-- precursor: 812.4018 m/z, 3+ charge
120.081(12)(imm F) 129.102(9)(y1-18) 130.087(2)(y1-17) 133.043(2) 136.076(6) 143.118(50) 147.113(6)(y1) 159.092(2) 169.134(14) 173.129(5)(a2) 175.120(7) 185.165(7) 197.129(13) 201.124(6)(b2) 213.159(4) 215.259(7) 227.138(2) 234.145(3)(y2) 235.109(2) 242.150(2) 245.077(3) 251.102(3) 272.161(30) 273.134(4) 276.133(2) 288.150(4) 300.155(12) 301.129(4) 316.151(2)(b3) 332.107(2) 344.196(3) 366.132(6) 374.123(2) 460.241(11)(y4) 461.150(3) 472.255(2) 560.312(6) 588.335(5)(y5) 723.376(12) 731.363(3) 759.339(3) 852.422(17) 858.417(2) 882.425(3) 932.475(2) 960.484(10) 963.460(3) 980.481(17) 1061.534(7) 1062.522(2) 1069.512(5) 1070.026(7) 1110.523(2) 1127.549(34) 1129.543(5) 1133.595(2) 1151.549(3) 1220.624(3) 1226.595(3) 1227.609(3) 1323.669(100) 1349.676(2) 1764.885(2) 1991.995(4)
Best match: ISDEEVGDIQESGDFLIKPESK, very likely
Chemical formula: C105H167N25O41; Explained intensity: 12%; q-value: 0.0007; Source protein: H/ACA ribonucleoprotein complex subunit DKC1 (dkc1, F1Q749); Residues: 17-38; Taxon: Danio rerio

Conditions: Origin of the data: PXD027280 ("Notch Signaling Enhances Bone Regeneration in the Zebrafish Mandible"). The biological material was derived from Danio rerio. Sample details: material: regenerating mandible tissue. Enzyme used for proteolysis: trypsin. MS used: Q Exactive HF. Fragment peaks have been charge-reduced to 1+ wherever their charge could be determined.